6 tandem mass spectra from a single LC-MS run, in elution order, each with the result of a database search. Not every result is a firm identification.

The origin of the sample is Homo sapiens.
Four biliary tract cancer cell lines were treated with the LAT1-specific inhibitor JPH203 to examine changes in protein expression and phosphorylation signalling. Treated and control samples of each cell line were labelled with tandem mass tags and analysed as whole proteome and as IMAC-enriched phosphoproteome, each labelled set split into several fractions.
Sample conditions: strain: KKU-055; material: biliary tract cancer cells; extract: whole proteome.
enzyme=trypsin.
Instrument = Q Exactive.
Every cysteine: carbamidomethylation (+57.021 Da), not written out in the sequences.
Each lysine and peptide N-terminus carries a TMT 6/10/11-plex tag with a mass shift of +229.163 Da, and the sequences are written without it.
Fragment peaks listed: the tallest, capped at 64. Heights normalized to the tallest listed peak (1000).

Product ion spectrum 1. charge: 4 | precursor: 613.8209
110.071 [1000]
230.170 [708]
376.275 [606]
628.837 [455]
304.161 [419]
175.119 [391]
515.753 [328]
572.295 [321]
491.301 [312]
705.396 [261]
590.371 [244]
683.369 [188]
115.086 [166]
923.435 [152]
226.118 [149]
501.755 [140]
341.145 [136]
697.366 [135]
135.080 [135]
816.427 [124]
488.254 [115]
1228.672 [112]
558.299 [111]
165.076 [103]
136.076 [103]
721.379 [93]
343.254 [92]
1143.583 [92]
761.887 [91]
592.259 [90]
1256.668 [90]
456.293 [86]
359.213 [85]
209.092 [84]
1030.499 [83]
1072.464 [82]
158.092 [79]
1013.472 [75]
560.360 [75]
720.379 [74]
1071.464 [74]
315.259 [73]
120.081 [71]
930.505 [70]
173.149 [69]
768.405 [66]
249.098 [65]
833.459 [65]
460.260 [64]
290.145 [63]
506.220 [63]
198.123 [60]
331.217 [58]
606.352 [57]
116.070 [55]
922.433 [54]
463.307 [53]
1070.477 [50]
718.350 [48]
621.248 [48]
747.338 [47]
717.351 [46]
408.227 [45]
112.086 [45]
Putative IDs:
#1 EEQREELLHEPQDVDK | 99%
Modifications: only the fixed ones
Elemental formula: C99[13C]8H172N26[15N]2O37
Backbone bonds with an ion: 12 of 15
From protein: Calmodulin-regulated spectrin-associated protein 1 (CAMSAP1, Q5T5Y3)
Order not shown by the fragments: Q3-E6
Annotation:
110.071 [1000] [Imm-H]
230.170 [708] [whole tag]
376.275 [606] [y1]
628.837 [455] [b8(2+)]
304.161 [419] [unassigned]
175.119 [391] [unassigned]
515.753 [328] [b6(2+)]
572.295 [321] [b7(2+)]
491.301 [312] [y2]
705.396 [261] [y4]
590.371 [244] [y3]
683.369 [188] [unassigned]
115.086 [166] [unassigned]
923.435 [152] [b13-17(2+)]
226.118 [149] [internal PQ]
501.755 [140] [unassigned]
341.145 [136] [internal PQD]
697.366 [135] [b9(2+)]
135.080 [135] [unassigned]
816.427 [124] [y5-17]
488.254 [115] [b2]
1228.672 [112] [a8]
558.299 [111] [unassigned]
165.076 [103] [unassigned]
136.076 [103] [unassigned]
721.379 [93] [unassigned]
343.254 [92] [unassigned]
1143.583 [92] [b7]
761.887 [91] [b10(2+)]
592.259 [90] [unassigned]
1256.668 [90] [b8]
456.293 [86] [unassigned]
359.213 [85] [b1]
209.092 [84] [unassigned]
1030.499 [83] [b6]
1072.464 [82] [unassigned]
158.092 [79] [unassigned]
1013.472 [75] [b6-17]
560.360 [75] [unassigned]
720.379 [74] [unassigned]
1071.464 [74] [unassigned]
315.259 [73] [unassigned]
120.081 [71] [unassigned]
930.505 [70] [y6]
173.149 [69] [unassigned]
768.405 [66] [unassigned]
249.098 [65] [unassigned]
833.459 [65] [y5]
460.260 [64] [a2]
290.145 [63] [unassigned]
506.220 [63] [unassigned]
198.123 [60] [internal PQ-28]
331.217 [58] [a1]
606.352 [57] [unassigned]
116.070 [55] [unassigned]
922.433 [54] [unassigned]
463.307 [53] [unassigned]
1070.477 [50] [unassigned]
718.350 [48] [unassigned]
621.248 [48] [unassigned]
747.338 [47] [unassigned]
717.351 [46] [unassigned]
408.227 [45] [y5-18(2+)]
112.086 [45] [Imm-R-17]
Another precursor seems to contribute: LFDDSDER, 2+, precursor 613.30. Ions: 175.119 (y1) | 304.161 (y2) | 506.220 (y4) | 621.248 (y5) | 720.379 (b4) | 922.433 (b6)

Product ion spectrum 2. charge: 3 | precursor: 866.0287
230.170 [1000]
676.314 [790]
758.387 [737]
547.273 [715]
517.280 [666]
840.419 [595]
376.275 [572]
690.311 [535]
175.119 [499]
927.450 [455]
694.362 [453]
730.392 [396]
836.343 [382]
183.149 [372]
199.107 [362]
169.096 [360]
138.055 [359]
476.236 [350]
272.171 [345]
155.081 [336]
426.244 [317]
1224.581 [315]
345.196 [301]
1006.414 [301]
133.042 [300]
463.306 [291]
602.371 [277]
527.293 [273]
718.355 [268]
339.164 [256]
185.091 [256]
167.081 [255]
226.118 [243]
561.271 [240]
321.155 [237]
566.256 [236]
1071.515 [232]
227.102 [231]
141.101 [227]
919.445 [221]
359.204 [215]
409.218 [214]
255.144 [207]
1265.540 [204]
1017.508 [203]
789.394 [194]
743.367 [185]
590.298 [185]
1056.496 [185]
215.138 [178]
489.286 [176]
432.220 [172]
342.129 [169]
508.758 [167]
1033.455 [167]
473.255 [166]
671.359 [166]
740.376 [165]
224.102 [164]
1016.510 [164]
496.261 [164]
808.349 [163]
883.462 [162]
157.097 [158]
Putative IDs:
#1 DMAECSTPLPEDCS[+79.9663]PTHSPR | 75%
#2 DMAECST[+79.9663]PLPEDCSPTHSPR | 20%
Positional isomers that this scan does not fully resolve.
From protein: A-kinase anchor protein 13 (AKAP13, Q12802)
Annotation under the best match:
230.170 [1000] [whole tag]
676.314 [790] [b4]
758.387 [737] [unassigned]
547.273 [715] [b3]
517.280 [666] [unassigned]
840.419 [595] [unassigned]
376.275 [572] [unassigned]
690.311 [535] [unassigned]
175.119 [499] [y1]
927.450 [455] [unassigned]
694.362 [453] [y6]
730.392 [396] [unassigned]
836.343 [382] [b5]
183.149 [372] [unassigned]
199.107 [362] [unassigned]
169.096 [360] [unassigned]
138.055 [359] [unassigned]
476.236 [350] [b2]
272.171 [345] [y2]
155.081 [336] [unassigned]
426.244 [317] [unassigned]
1224.581 [315] [unassigned]
345.196 [301] [b1]
1006.414 [301] [b7-18]
133.042 [300] [Imm-C(cam)]
463.306 [291] [unassigned]
602.371 [277] [unassigned]
527.293 [273] [unassigned]
718.355 [268] [unassigned]
339.164 [256] [unassigned]
185.091 [256] [unassigned]
167.081 [255] [unassigned]
226.118 [243] [unassigned]
561.271 [240] [unassigned]
321.155 [237] [unassigned]
566.256 [236] [unassigned]
1071.515 [232] [unassigned]
227.102 [231] [unassigned]
141.101 [227] [unassigned]
919.445 [221] [unassigned]
359.204 [215] [y3]
409.218 [214] [unassigned]
255.144 [207] [y2-17]
1265.540 [204] [unassigned]
1017.508 [203] [unassigned]
789.394 [194] [unassigned]
743.367 [185] [unassigned]
590.298 [185] [unassigned]
1056.496 [185] [unassigned]
215.138 [178] [unassigned]
489.286 [176] [unassigned]
432.220 [172] [unassigned]
342.129 [169] [internal PED]
508.758 [167] [unassigned]
1033.455 [167] [unassigned]
473.255 [166] [unassigned]
671.359 [166] [unassigned]
740.376 [165] [unassigned]
224.102 [164] [unassigned]
1016.510 [164] [unassigned]
496.261 [164] [y4]
808.349 [163] [a5]
883.462 [162] [unassigned]
157.097 [158] [unassigned]

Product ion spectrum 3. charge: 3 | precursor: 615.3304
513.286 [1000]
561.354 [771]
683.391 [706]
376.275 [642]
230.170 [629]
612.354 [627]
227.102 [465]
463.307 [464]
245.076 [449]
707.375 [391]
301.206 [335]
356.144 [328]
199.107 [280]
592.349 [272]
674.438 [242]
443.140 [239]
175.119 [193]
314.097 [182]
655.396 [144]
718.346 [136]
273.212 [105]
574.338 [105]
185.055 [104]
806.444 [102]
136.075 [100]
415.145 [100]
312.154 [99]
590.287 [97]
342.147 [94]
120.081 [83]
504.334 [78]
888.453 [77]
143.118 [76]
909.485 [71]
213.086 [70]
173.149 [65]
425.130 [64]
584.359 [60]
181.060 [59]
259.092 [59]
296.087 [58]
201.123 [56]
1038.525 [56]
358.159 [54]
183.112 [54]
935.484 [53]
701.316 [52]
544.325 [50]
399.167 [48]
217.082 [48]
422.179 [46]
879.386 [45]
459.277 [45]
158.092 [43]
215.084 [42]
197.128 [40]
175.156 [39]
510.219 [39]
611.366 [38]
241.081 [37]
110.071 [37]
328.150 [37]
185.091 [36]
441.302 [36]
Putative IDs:
#1 APDVAPEEVDESK | 99%
Modifications: only the fixed ones
Elemental formula: C74[13C]8H132N16[15N]2O29
Backbone bonds with an ion: 10 of 12
From protein: Neurabin-2 (PPP1R9B, Q96SB3)
Order not shown by the fragments: P2-D3, P6-E7
Annotation:
513.286 [1000] [b3]
561.354 [771] [unassigned]
683.391 [706] [b5]
376.275 [642] [y1]
230.170 [629] [whole tag]
612.354 [627] [b4]
227.102 [465] [internal PE]
463.307 [464] [y2]
245.076 [449] [internal DE]
707.375 [391] [y4]
301.206 [335] [b1]
356.144 [328] [internal PEE]
199.107 [280] [internal PE-28]
592.349 [272] [y3]
674.438 [242] [unassigned]
443.140 [239] [unassigned]
175.119 [193] [unassigned]
314.097 [182] [unassigned]
655.396 [144] [a5]
718.346 [136] [unassigned]
273.212 [105] [a1]
574.338 [105] [y3-18]
185.055 [104] [unassigned]
806.444 [102] [y5]
136.075 [100] [unassigned]
415.145 [100] [unassigned]
312.154 [99] [internal PDV]
590.287 [97] [unassigned]
342.147 [94] [unassigned]
120.081 [83] [unassigned]
504.334 [78] [unassigned]
888.453 [77] [unassigned]
143.118 [76] [unassigned]
909.485 [71] [b7]
213.086 [70] [internal PD]
173.149 [65] [unassigned]
425.130 [64] [unassigned]
584.359 [60] [a4]
181.060 [59] [unassigned]
259.092 [59] [internal EE]
296.087 [58] [unassigned]
201.123 [56] [unassigned]
1038.525 [56] [b8]
358.159 [54] [internal EEV]
183.112 [54] [unassigned]
935.484 [53] [y6]
701.316 [52] [unassigned]
544.325 [50] [unassigned]
399.167 [48] [unassigned]
217.082 [48] [internal ES]
422.179 [46] [unassigned]
879.386 [45] [unassigned]
459.277 [45] [unassigned]
158.092 [43] [unassigned]
215.084 [42] [unassigned]
197.128 [40] [unassigned]
175.156 [39] [unassigned]
510.219 [39] [unassigned]
611.366 [38] [unassigned]
241.081 [37] [internal EE-18]
110.071 [37] [unassigned]
328.150 [37] [unassigned]
185.091 [36] [internal PD-28]
441.302 [36] [unassigned]

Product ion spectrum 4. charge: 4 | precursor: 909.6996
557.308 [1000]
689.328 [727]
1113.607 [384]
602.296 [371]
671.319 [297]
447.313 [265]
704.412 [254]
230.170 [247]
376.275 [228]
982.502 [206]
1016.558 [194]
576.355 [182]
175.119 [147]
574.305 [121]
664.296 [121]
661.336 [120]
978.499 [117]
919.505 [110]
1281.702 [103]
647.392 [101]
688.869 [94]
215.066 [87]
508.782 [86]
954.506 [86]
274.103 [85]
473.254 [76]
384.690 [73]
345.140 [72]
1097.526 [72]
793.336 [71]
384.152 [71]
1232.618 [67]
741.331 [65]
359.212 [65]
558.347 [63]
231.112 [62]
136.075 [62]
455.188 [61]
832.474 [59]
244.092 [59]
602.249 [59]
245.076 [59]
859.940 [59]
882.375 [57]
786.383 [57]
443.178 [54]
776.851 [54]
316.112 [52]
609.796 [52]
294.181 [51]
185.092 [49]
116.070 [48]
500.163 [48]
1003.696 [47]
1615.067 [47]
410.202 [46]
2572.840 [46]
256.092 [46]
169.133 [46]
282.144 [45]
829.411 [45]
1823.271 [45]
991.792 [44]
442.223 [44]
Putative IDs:
#1 GEGESPPVNGTDEAAGATGDAIEPAPPSQGAEAK | 90%
Modifications: only the fixed ones
Elemental formula: C147[13C]8H245N39[15N]2O59
Backbone bonds with an ion: 15 of 33
From protein: MARCKS-related protein (MARCKSL1, P49006)
Order not shown by the fragments: G1-G3, P7-V8, N9-E23, P24-A25
Annotation:
557.308 [1000] [y9(2+)]
689.328 [727] [b5]
1113.607 [384] [y9]
602.296 [371] [b4]
671.319 [297] [b5-18]
447.313 [265] [y2]
704.412 [254] [y5]
230.170 [247] [whole tag]
376.275 [228] [y1]
982.502 [206] [b8]
1016.558 [194] [y8]
576.355 [182] [y3]
175.119 [147] [unassigned]
574.305 [121] [a4]
664.296 [121] [unassigned]
661.336 [120] [a5]
978.499 [117] [unassigned]
919.505 [110] [y7]
1281.702 [103] [y11]
647.392 [101] [y4]
688.869 [94] [unassigned]
215.066 [87] [unassigned]
508.782 [86] [y8(2+)]
954.506 [86] [a8]
274.103 [85] [internal GES]
473.254 [76] [b3]
384.690 [73] [unassigned]
345.140 [72] [internal ATGD]
1097.526 [72] [unassigned]
793.336 [71] [unassigned]
384.152 [71] [unassigned]
1232.618 [67] [unassigned]
741.331 [65] [unassigned]
359.212 [65] [unassigned]
558.347 [63] [y3-18]
231.112 [62] [unassigned]
136.075 [62] [unassigned]
455.188 [61] [unassigned]
832.474 [59] [y6]
244.092 [59] [internal GDA]
602.249 [59] [unassigned]
245.076 [59] [internal DE]
859.940 [59] [unassigned]
882.375 [57] [unassigned]
786.383 [57] [b6]
443.178 [54] [unassigned]
776.851 [54] [unassigned]
316.112 [52] [internal EGE]
609.796 [52] [unassigned]
294.181 [51] [internal PPV]
185.092 [49] [internal SP]
116.070 [48] [unassigned]
500.163 [48] [unassigned]
1003.696 [47] [unassigned]
1615.067 [47] [unassigned]
410.202 [46] [internal PPSQ]
2572.840 [46] [unassigned]
256.092 [46] [internal GES-18]
169.133 [46] [unassigned]
282.144 [45] [internal SPP]
829.411 [45] [unassigned]
1823.271 [45] [unassigned]
991.792 [44] [unassigned]
442.223 [44] [unassigned]

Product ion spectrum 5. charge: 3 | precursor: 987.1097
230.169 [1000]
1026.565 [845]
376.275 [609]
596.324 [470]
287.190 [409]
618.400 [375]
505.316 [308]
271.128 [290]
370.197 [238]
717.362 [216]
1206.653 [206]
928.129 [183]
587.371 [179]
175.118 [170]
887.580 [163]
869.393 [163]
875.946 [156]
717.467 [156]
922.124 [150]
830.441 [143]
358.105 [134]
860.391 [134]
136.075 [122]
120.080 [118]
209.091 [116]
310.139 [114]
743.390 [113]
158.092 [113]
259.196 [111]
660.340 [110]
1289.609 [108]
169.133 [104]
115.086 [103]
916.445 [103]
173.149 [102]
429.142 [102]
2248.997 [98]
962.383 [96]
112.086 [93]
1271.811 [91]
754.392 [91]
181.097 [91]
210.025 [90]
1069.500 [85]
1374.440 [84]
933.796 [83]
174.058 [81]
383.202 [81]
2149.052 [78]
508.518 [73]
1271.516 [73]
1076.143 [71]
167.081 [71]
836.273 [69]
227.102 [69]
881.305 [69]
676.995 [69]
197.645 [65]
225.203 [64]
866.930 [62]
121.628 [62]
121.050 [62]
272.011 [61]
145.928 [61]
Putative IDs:
#1 GPPDFS[+79.9663]SDEEREPT[+79.9663]PVLGSGAAAAGR | 50%
#2 GPPDFSS[+79.9663]DEEREPT[+79.9663]PVLGSGAAAAGR | 40%
Positional isomers that this scan does not fully resolve.
From protein: Lamina-associated polypeptide 2, isoform alpha (TMPO, P42166)
Annotation under the best match:
230.169 [1000] [whole tag]
1026.565 [845] [y12]
376.275 [609] [unassigned]
596.324 [470] [b4]
287.190 [409] [b1]
618.400 [375] [unassigned]
505.316 [308] [unassigned]
271.128 [290] [unassigned]
370.197 [238] [unassigned]
717.362 [216] [y9]
1206.653 [206] [y14-98]
928.129 [183] [unassigned]
587.371 [179] [unassigned]
175.118 [170] [y1]
887.580 [163] [unassigned]
869.393 [163] [unassigned]
875.946 [156] [unassigned]
717.467 [156] [unassigned]
922.124 [150] [unassigned]
830.441 [143] [y10]
358.105 [134] [unassigned]
860.391 [134] [unassigned]
136.075 [122] [unassigned]
120.080 [118] [Imm-F]
209.091 [116] [unassigned]
310.139 [114] [internal PPD]
743.390 [113] [b5]
158.092 [113] [y1-17]
259.196 [111] [a1]
660.340 [110] [y8]
1289.609 [108] [unassigned]
169.133 [104] [unassigned]
115.086 [103] [unassigned]
916.445 [103] [unassigned]
173.149 [102] [unassigned]
429.142 [102] [unassigned]
2248.997 [98] [unassigned]
962.383 [96] [unassigned]
112.086 [93] [Imm-R-17]
1271.811 [91] [unassigned]
754.392 [91] [unassigned]
181.097 [91] [unassigned]
210.025 [90] [unassigned]
1069.500 [85] [unassigned]
1374.440 [84] [unassigned]
933.796 [83] [unassigned]
174.058 [81] [unassigned]
383.202 [81] [internal REP]
2149.052 [78] [unassigned]
508.518 [73] [unassigned]
1271.516 [73] [unassigned]
1076.143 [71] [unassigned]
167.081 [71] [unassigned]
836.273 [69] [unassigned]
227.102 [69] [unassigned]
881.305 [69] [unassigned]
676.995 [69] [unassigned]
197.645 [65] [unassigned]
225.203 [64] [unassigned]
866.930 [62] [unassigned]
121.628 [62] [unassigned]
121.050 [62] [unassigned]
272.011 [61] [unassigned]
145.928 [61] [unassigned]

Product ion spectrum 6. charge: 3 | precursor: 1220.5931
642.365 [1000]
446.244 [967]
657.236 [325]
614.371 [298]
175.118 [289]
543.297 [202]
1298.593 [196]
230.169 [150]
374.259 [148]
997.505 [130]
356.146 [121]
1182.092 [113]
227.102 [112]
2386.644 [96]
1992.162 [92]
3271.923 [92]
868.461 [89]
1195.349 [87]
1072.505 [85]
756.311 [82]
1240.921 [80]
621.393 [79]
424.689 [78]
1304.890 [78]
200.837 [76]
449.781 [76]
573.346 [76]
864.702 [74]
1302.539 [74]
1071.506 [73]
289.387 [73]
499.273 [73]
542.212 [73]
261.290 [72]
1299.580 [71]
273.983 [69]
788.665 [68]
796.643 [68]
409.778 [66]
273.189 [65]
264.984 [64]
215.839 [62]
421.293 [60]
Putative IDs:
#1 TDPVPEEGEDVAATISATETLSEEEQEELRR | 90%
Modifications: only the fixed ones
Elemental formula: C149[13C]4H248N39[15N]O63
Backbone bonds with an ion: 8 of 30
From protein: Tumor protein D52 (TPD52, P55327)
Order not shown by the fragments: T1-D2, P5-E6, G8-D10, V11-E27, E28-R30
Annotation:
642.365 [1000] [b4]
446.244 [967] [b2]
657.236 [325] [internal PEEGED]
614.371 [298] [a4]
175.118 [289] [y1]
543.297 [202] [b3]
1298.593 [196] [b10]
230.169 [150] [whole tag]
374.259 [148] [unassigned]
997.505 [130] [b7]
356.146 [121] [internal PEE]
1182.092 [113] [unassigned]
227.102 [112] [internal PE]
2386.644 [96] [unassigned]
1992.162 [92] [unassigned]
3271.923 [92] [unassigned]
868.461 [89] [b6]
1195.349 [87] [unassigned]
1072.505 [85] [y8-17 iso1]
756.311 [82] [unassigned]
1240.921 [80] [unassigned]
621.393 [79] [unassigned]
424.689 [78] [unassigned]
1304.890 [78] [unassigned]
200.837 [76] [unassigned]
449.781 [76] [unassigned]
573.346 [76] [y4]
864.702 [74] [unassigned]
1302.539 [74] [unassigned]
1071.506 [73] [y8-17]
289.387 [73] [unassigned]
499.273 [73] [unassigned]
542.212 [73] [internal PEEGE]
261.290 [72] [unassigned]
1299.580 [71] [unassigned]
273.983 [69] [unassigned]
788.665 [68] [unassigned]
796.643 [68] [unassigned]
409.778 [66] [unassigned]
273.189 [65] [unassigned]
264.984 [64] [unassigned]
215.839 [62] [unassigned]
421.293 [60] [unassigned]